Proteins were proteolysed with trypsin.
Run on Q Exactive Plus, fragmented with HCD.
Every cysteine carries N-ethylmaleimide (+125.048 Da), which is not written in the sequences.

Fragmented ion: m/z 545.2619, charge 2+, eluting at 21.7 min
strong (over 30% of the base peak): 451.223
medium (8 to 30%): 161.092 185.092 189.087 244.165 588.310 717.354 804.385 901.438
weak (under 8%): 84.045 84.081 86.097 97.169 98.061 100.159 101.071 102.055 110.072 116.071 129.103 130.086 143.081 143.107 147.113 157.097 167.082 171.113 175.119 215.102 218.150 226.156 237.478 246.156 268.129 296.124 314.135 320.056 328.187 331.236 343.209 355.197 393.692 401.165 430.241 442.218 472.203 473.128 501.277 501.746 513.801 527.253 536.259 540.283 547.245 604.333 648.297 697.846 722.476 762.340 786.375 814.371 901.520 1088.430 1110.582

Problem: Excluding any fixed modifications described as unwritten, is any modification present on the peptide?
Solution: Negative.

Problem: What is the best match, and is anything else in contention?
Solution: STPSESASPAR (prob. 0.99)

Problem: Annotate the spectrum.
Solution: y9++ (451.223) | y9+ (901.438) | b2+ (189.087) | y8+ (804.385) | y6+ (588.310) | y7+ (717.354) | PS internal (185.092) | a2+ (161.092) | parent-H2O++ (536.259) | y9-H2O++ (442.218) | y4+ (430.241) | PS-CO internal (157.097) | PSE-H2O internal (296.124) | y5+ (501.277) | y1+ (175.119) | PSE internal (314.135) | y3+ (343.209) | PS-H2O internal (167.082) | imm. E-H2O (84.045) | y8-H2O+ (786.375) | y2+ (246.156) | y10++ (501.746) | y8-H2O++ (393.692) | PSES internal (401.165) | PSESA internal (472.203) | b3-H2O+ (268.129) | imm. E (102.055)

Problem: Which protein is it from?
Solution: Paired amphipathic helix protein Sin3a (Sin3A, A0A0B4K765), residues 1353 to 1363; number of other genes with the same peptide: 5.